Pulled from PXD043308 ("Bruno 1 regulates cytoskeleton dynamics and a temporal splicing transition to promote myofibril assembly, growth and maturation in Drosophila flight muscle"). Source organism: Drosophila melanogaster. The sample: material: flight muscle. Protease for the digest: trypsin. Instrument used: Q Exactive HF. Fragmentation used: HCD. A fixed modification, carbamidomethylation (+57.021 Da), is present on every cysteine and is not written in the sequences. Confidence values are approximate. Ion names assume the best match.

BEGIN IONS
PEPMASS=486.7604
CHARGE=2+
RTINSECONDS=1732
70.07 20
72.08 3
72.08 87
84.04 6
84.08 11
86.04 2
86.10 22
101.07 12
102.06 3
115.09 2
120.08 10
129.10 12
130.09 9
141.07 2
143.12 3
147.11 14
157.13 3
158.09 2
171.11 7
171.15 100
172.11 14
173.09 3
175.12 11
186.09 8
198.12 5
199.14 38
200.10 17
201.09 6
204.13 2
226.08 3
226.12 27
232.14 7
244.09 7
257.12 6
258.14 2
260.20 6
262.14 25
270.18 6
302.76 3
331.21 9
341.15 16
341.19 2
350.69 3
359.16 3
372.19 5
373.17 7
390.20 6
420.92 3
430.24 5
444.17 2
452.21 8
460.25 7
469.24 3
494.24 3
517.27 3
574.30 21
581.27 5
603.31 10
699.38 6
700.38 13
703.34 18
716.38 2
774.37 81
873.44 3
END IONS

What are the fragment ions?
72.08 = imm(V), 84.04 = imm(E-H2O), 102.06 = imm(E), 143.12 = VA-CO internal, 158.09 = y1-NH3+, 171.11 = VA internal, 171.15 = a2+, 173.09 = AE-CO internal, 175.12 = y1+, 199.14 = b2+, 201.09 = AE internal, 226.08 = EN-H2O internal, 232.14 = y2+, 244.09 = EN internal, 270.18 = b3+, 331.21 = y3+, 444.17 = AENE internal, 460.25 = y4+, 574.30 = y5+, 703.34 = y6+, 774.37 = y7+, 873.44 = y8+

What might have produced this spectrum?
VVAENEVGR
Estimated confidence: very strong, 99%
Alternatives: none

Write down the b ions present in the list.
b2 and b3.

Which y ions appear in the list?
y1, y2, y3, y4, y5, y6, y7 and y8.